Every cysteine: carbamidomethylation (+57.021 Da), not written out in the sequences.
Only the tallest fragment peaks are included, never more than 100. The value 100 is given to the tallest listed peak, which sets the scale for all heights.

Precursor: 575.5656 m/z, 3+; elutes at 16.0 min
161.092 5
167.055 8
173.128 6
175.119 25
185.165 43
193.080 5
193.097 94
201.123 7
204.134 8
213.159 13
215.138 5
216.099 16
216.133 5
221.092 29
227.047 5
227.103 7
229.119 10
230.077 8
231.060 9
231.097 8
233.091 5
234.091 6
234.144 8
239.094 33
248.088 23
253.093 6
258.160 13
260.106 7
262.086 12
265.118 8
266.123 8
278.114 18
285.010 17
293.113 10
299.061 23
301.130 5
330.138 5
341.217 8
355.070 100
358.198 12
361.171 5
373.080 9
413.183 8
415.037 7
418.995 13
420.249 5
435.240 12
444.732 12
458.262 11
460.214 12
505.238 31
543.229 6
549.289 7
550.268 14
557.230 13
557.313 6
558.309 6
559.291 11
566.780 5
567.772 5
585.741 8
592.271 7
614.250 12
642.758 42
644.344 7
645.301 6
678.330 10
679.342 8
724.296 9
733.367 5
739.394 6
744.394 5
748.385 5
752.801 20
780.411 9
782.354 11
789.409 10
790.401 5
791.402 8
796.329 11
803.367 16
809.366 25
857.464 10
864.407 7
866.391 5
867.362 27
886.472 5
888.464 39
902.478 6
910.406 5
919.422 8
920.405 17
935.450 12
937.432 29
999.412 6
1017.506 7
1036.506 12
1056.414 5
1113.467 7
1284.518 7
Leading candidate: GYGYGGGGGGCTMDCKK (confident)
Modifications: only the fixed ones
Elemental formula: C69H105N21O25S3
Monoisotopic mass: 1723.6753 Da
Mass error: -0.2 ppm
Share of listed intensity explained: 24%
Protein match: Uncharacterized protein LOC104226034 (LOC104226034, A0A1U7WG33)
Position in protein: 128-144
Precursor neutral mass: 1723.675 Da
Labelled peaks: a2 = 193.10, b2 = 221.09, b3-H2O = 260.11, b3 = 278.11, y3 = 435.24, y4 = 550.27, y10++ = 557.23, y11++ = 585.74, y12++ = 614.25, y13++ = 642.76, y14++ = 724.30, y15++ = 752.80, y6 = 782.35, y8 = 999.41, y10 = 1113.47, y13 = 1284.52

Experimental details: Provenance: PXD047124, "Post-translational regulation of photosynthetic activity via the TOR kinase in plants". Source organism: Nicotiana benthamiana. The study asks how TOR kinase regulates the chloroplast ppGpp synthase RSH3. Proteomic runs in Nicotiana benthamiana leaves test proximity labelling of proteins by TurboID-LST8 against a TurboID-YFP control (with or without co-expressed RSH3-GFP, 30 min or 2 h biotin). They also map phosphosites on immunoprecipitated RSH3 N-terminal region-GFP after TOR inhibition with AZD-8055 or a mock control. Conditions of this sample: material: leaf. Digestion enzyme: trypsin. Instrument: Q Exactive; fragmentation: HCD.